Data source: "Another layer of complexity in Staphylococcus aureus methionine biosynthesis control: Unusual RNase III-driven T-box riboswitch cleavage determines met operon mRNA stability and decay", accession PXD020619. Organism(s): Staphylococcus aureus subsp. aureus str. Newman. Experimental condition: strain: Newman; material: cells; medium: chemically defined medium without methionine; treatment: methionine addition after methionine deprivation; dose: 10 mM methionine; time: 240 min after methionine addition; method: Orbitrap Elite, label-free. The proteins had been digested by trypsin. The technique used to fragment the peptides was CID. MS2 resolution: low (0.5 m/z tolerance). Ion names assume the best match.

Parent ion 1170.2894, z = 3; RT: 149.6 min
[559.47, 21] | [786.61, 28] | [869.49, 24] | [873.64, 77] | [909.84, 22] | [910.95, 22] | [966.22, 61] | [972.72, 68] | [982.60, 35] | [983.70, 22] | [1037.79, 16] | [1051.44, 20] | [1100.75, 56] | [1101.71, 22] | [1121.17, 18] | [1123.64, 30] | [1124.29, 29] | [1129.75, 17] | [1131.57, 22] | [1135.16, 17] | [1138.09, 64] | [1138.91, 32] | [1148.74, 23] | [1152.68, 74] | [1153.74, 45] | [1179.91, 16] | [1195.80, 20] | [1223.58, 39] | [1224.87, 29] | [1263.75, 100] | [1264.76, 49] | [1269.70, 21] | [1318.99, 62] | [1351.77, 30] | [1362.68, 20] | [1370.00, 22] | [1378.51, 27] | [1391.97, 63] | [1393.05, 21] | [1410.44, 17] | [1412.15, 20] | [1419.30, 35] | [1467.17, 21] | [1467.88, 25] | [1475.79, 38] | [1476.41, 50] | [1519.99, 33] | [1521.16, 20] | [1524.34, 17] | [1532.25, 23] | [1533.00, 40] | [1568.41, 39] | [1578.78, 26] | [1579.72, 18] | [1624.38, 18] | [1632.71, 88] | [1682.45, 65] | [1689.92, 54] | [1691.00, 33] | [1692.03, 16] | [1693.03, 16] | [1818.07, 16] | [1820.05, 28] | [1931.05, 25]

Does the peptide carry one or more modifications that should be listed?
Yes. Present: carbamidomethylation on C2.

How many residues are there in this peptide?
31 residues long.

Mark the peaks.
559.47	y(5)
786.61	y(7) +NI
873.64	y(8) +S
972.72	y(9) +V
1100.75	y(10) +Q
1263.75	y(11) +Y
1391.97	y(12) +Q
1519.99	y(13) +Q
1689.92	y(15) +GL
1818.07	y(16) +Q
909.84	y(16)(2+)
1931.05	y(17) +I
966.22	y(17)(2+)
1378.51	y(25)(2+)
869.49	b(7)
982.60	b(8) +L
1152.68	b(10) +GI
1223.58	b(11) +A
1351.77	b(12) +Q
1578.78	b(14) +NI
1820.05	b(16) +IQ
910.95	b(16)(2+)
1123.64	b(20)(2+)
1318.99	b(23)(2+) +YQV
1362.68	b(24)(2+) +S
1419.30	b(25)(2+) +N
1475.79	b(26)(2+) +I
1532.25	b(27)(2+) +I
1632.71	b(29)(2+) +AE
1410.44	b(25)-H2O(2+)
983.70	b(8) iso1
1101.71	y(10) iso1
1153.74	b(10) iso1
1264.76	y(11) iso1
1393.05	y(12) iso1
1521.16	y(13) iso1
1579.72	b(14) iso1
1691.00	y(15) iso1

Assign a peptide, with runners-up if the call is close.
TC[Carbamidomethyl]HEILDLGIAQNIIQGLQQYQVSNIIAEVK (0.99)

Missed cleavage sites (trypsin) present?
Zero missed sites.

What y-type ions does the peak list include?
y5, y7, y8, y9, y10, y11, y12, y13, y15, y16, y17 and y25.

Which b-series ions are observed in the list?
b7, b8, b10, b11, b12, b14, b16, b20, b23, b24, b25, b26, b27 and b29.

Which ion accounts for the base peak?
m/z 1263.75: y(11), the last 11 residues (YQVSNIIAEVK), charge 1+.